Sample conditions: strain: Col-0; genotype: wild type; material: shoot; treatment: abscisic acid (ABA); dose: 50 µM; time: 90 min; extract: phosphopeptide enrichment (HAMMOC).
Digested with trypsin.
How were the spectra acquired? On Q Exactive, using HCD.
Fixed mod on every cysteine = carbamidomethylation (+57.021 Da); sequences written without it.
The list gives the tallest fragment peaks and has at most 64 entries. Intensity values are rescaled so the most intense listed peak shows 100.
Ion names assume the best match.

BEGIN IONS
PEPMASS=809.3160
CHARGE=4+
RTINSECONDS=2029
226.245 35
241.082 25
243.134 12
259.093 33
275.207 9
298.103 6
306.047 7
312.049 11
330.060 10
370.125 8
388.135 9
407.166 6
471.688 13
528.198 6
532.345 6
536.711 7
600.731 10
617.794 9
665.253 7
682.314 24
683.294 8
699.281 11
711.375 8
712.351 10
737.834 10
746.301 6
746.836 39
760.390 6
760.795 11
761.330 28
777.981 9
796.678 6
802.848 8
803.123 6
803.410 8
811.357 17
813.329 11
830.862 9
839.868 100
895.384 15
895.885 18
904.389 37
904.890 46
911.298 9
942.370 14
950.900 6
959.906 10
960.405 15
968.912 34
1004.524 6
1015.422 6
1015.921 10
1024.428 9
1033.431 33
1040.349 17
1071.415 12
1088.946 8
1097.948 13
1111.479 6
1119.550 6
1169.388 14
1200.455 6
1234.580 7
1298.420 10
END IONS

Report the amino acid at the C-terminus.
K, that is, lysine.

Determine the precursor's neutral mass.
3233.235 Da, i.e. (m/z − 1.00728) × 4.

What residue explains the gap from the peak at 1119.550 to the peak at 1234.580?
The peaks are 115.030 apart, matching aspartate (D) with residue mass 115.027.

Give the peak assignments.
275.21: y2 +KK, 532.35: y4 +KE, 1004.52: y8, 1119.55: y9 +D, 1234.58: y10 +D, 617.79: y10^2, 682.31: y11^2 +E, 746.84: y12^2 +E, 811.36: y13^2 +E, 839.87: y14^2 +G, 904.39: y15^2 +E, 968.91: y16^2 +E, 1033.43: y17^2 +E, 1097.95: y18^2 +E, 813.33: y20^3 +NE, 243.13: b2 +IE, 911.30: b7, 1040.35: b8 +E, 1169.39: b9 +E, 1298.42: b10 +E, 737.83: y12-H2O^2, 802.85: y13-NH3^2, 830.86: y14-H2O^2, 895.38: y15-H2O^2, 959.91: y16-H2O^2, 960.41: y16-NH3^2, 1024.43: y17-H2O^2, 1088.95: y18-H2O^2, 699.28: b6-H3PO4, 942.37: b8-H3PO4, 1071.42: b9-H3PO4, 1200.46: b10-H3PO4, 241.08: EE-H2O internal, 259.09: EE internal, 370.13: EEE-H2O internal, 388.14: EEE internal, 895.89: y15-H2O^2+i, 904.89: y15^2+i

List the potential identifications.
- IEEES[Phospho]ENEEEEEGEEEDDDEEVKEKK [99%]

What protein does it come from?
Protein TPLATE (TPLATE, F4J8D3), residues 1096 to 1121 (other genes whose proteins hold it: 1).

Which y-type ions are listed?
y2, y4, y8, y9, y10, y11, y12, y13, y14, y15, y16, y17, y18 and y20.